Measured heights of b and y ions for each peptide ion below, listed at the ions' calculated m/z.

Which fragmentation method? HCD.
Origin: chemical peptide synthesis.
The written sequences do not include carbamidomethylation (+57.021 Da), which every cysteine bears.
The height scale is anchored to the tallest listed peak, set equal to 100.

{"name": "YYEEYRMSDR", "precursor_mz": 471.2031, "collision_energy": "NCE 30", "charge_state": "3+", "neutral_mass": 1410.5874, "peak_list": [[624.77,100,"y9^2"],[543.24,92,"y8^2"],[508.22,3,"y4"],[478.72,16,"y7^2"],[414.20,22,"y6^2"],[377.18,3,"y3"],[332.66,1,"y5^2"],[327.13,1,"b2"],[175.12,27,"y1"]]}

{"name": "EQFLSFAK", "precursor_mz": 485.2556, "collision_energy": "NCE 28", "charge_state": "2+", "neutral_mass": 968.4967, "peak_list": [[840.46,2,"y7"],[712.40,89,"y6"],[565.33,50,"y5"],[452.25,100,"y4"],[405.18,2,"b3"],[365.22,19,"y3"],[356.71,10,"y6^2"],[258.11,14,"b2"],[218.15,16,"y2"],[147.11,13,"y1"]]}

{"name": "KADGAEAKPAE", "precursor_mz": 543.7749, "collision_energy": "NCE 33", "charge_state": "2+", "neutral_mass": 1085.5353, "peak_list": [[958.45,32,"y10"],[887.41,22,"y9"],[772.38,29,"y8"],[771.40,50,"b8"],[644.33,21,"y6"],[643.30,41,"b7"],[572.27,20,"b6"],[316.15,100,"y3"],[315.17,32,"b3"],[200.14,19,"b2"],[148.06,39,"y1"]]}

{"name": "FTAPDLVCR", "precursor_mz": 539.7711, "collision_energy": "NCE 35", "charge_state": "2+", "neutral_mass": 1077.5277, "peak_list": [[931.47,18,"y8"],[830.42,48,"y7"],[759.38,100,"y6"],[662.33,31,"y5"],[645.32,8,"b6"],[547.30,46,"y4"],[434.22,16,"y3"],[415.71,10,"y7^2"],[380.19,100,"y6^2"],[335.15,6,"y2"],[249.12,22,"b2"],[175.12,50,"y1"]]}

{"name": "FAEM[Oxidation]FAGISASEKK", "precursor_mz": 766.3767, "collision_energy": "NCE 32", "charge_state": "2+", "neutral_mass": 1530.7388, "peak_list": [[1384.68,4,"y13"],[1313.64,12,"y12"],[1184.60,18,"y11"],[1037.56,74,"y10"],[890.49,89,"y9"],[819.46,100,"y8"],[762.44,16,"y7"],[692.84,15,"y13^2"],[657.32,10,"y12^2"],[649.35,56,"y6"],[642.26,5,"b5"],[592.80,16,"y11^2"],[562.32,15,"y5"],[519.28,5,"y10^2"],[495.19,27,"b4"],[491.28,17,"y4"],[445.75,4,"y9^2"],[404.25,6,"y3"],[348.16,34,"b3"],[275.21,26,"y2"],[219.11,55,"b2"],[147.11,12,"y1"]]}

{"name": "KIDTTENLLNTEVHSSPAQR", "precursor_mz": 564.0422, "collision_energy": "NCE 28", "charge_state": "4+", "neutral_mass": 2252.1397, "peak_list": [[915.48,26,"b8"],[898.45,5,"y16^2"],[881.46,5,"y8"],[848.43,3,"b15^2"],[802.39,40,"b7"],[783.41,11,"y14^2"],[782.39,17,"y7"],[726.38,8,"y13^2"],[688.35,13,"b6"],[669.84,64,"y12^2"],[645.33,15,"y6"],[627.32,3,"b17^3"],[622.33,2,"b11^2"],[613.30,100,"y11^2"],[559.31,13,"b5"],[558.30,21,"y5"],[556.28,26,"y10^2"],[505.75,5,"y9^2"],[471.27,7,"y4"],[458.24,7,"b8^2"],[446.90,2,"y12^3"],[441.23,8,"y8^2"],[401.70,7,"b7^2"],[391.70,7,"y7^2"],[374.21,2,"y3"],[357.21,2,"b3"],[175.12,7,"y1"]]}

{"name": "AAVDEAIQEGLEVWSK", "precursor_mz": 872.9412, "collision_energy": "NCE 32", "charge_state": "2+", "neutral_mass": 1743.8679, "peak_list": [[1602.80,3,"y14"],[1503.73,26,"y13"],[1388.71,18,"y12"],[1259.66,41,"y11"],[1226.59,4,"b12"],[1188.63,67,"y10"],[1097.55,3,"b11"],[1075.54,68,"y9"],[984.46,6,"b10"],[947.48,58,"y8"],[927.44,5,"b9"],[818.44,72,"y7"],[798.40,6,"b8"],[761.42,12,"y6"],[670.34,18,"b7"],[648.34,32,"y5"],[594.82,2,"y10^2"],[557.26,58,"b6"],[519.29,52,"y4"],[486.22,27,"b5"],[420.22,100,"y3"],[357.18,27,"b4"],[242.15,24,"b3"],[234.14,51,"y2"],[147.11,16,"y1"],[143.08,31,"b2"]]}

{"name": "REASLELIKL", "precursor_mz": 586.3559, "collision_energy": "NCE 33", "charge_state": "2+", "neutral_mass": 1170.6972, "peak_list": [[1040.61,2,"b9"],[912.51,92,"b8"],[799.43,100,"b7"],[686.35,79,"b6"],[557.30,10,"b5"],[520.81,1,"b9^2"],[486.36,2,"y4"],[456.76,1,"b8^2"],[444.22,3,"b4"],[400.22,2,"b7^2"],[373.28,5,"y3"],[357.19,1,"b3"],[343.68,5,"b6^2"],[286.15,1,"b2"],[279.16,1,"b5^2"],[260.20,53,"y2"],[132.10,1,"y1"]]}

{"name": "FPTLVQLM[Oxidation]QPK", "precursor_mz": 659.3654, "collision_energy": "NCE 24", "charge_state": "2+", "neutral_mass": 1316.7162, "peak_list": [[1170.66,4,"y10"],[1073.60,49,"y9"],[972.55,28,"y8"],[946.51,4,"b8"],[859.47,68,"y7"],[799.47,6,"b7"],[760.40,68,"y6"],[686.39,11,"b6"],[632.34,28,"y5"],[585.83,100,"y10^2"],[558.33,27,"b5"],[537.30,11,"y9^2"],[519.26,17,"y4"],[486.78,2,"y8^2"],[459.26,22,"b4"],[430.24,6,"y7^2"],[372.22,8,"y3"],[346.18,22,"b3"],[245.13,27,"b2"],[244.17,26,"y2"],[147.11,2,"y1"]]}

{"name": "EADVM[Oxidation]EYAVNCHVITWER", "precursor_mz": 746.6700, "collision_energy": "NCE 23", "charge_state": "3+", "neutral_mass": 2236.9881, "peak_list": [[1019.46,24,"y16^2"],[961.95,11,"y15^2"],[912.41,100,"y14^2"],[838.90,77,"y13^2"],[803.44,4,"y6"],[774.37,53,"y12^2"],[692.84,51,"y11^2"],[657.32,31,"y10^2"],[607.79,33,"y9^2"],[591.29,10,"y4"],[562.22,4,"b5"],[550.77,3,"y8^2"],[415.18,8,"b4"],[316.11,12,"b3"],[201.09,8,"b2"],[175.12,5,"y1"]]}

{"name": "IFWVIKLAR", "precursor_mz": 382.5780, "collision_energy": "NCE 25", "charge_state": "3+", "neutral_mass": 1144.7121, "peak_list": [[885.57,4,"y7"],[787.49,1,"b6"],[699.49,48,"y6"],[600.42,46,"y5"],[546.31,3,"b4"],[516.82,100,"y8^2"],[487.34,27,"y4"],[447.24,2,"b3"],[443.29,58,"y7^2"],[359.24,14,"y3"],[350.25,15,"y6^2"],[300.71,4,"y5^2"],[261.16,5,"b2"],[246.16,4,"y2"],[244.17,2,"y4^2"],[175.12,7,"y1"]]}

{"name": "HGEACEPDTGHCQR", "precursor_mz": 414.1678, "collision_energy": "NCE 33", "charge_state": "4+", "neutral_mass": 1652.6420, "peak_list": [[873.36,50,"y7"],[758.34,61,"y6"],[657.29,41,"y5"],[600.27,23,"y4"],[555.20,56,"b5"],[485.71,100,"y8^2"],[463.21,94,"y3"],[437.19,23,"y7^2"],[395.17,92,"b4"],[379.67,79,"y6^2"],[324.13,94,"b3"],[300.64,50,"y4^2"],[195.09,69,"b2"],[175.12,56,"y1"]]}

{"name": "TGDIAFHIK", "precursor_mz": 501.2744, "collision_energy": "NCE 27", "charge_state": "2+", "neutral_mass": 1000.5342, "peak_list": [[900.49,24,"y8"],[855.44,21,"b8"],[843.47,35,"y7"],[742.35,14,"b7"],[615.36,98,"y5"],[605.29,13,"b6"],[544.32,44,"y4"],[458.22,19,"b5"],[450.75,37,"y8^2"],[428.22,6,"b8^2"],[422.24,25,"y7^2"],[397.26,20,"y3"],[387.19,19,"b4"],[364.73,7,"y6^2"],[274.10,100,"b3"],[260.20,21,"y2"],[159.08,62,"b2"],[147.11,61,"y1"]]}

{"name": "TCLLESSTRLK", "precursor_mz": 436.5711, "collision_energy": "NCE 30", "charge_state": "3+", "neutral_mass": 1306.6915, "peak_list": [[933.54,39,"y8"],[820.45,100,"y7"],[691.41,93,"y6"],[617.30,1,"b5"],[604.38,34,"y5"],[603.83,24,"y10^2"],[523.81,50,"y9^2"],[517.35,19,"y4"],[488.25,6,"b4"],[467.27,49,"y8^2"],[416.30,6,"y3"],[410.73,25,"y7^2"],[375.17,21,"b3"],[346.21,19,"y6^2"],[302.69,4,"y5^2"],[262.09,48,"b2"],[260.20,5,"y2"],[259.18,2,"y4^2"],[147.11,14,"y1"]]}